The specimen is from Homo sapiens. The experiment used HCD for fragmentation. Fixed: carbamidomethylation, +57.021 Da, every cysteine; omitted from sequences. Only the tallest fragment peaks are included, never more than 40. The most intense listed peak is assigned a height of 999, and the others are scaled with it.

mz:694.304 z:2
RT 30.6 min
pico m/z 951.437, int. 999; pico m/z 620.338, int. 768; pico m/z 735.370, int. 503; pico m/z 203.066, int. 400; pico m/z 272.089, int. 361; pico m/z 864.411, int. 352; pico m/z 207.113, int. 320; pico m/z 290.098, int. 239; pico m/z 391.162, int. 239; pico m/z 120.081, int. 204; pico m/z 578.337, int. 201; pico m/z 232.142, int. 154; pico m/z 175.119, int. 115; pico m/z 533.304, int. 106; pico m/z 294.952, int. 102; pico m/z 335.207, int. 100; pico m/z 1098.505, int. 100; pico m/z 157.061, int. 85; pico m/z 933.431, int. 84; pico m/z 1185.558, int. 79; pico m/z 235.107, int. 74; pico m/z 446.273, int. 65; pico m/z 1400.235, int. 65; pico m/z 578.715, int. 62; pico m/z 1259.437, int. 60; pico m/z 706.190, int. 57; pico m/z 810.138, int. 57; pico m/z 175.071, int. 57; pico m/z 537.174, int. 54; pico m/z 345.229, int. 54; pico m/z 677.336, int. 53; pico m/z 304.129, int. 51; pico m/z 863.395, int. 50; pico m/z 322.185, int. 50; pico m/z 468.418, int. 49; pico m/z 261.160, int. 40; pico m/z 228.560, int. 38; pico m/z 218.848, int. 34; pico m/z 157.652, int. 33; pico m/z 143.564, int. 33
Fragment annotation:
ion	m/z
y1 +R	175.119
y2 +G	232.142
y3 +L	345.229
y4 +T	446.273
y5 +S	533.304
y6 +S	620.338
y7 +D	735.370
y8 +E	864.411
y9 +S	951.437
y10 +F	1098.505
y11 +S	1185.558
b2 +SD	203.066
b3 +S	290.098
y9-H2O	933.431
b3-H2O	272.089
a2	175.071
internal SF-CO	207.113
internal SF	235.107
F immonium	120.081
Likeliest peptide: SDSFSEDSSTLGR, 99%
From protein: Phosphatase and actin regulator 4 (PHACTR4, Q8IZ21) | Residues: 449-461 | Taxon: Homo sapiens | Observed mass: 1386.593 Da | Residues whose order the peaks leave open: S1-D2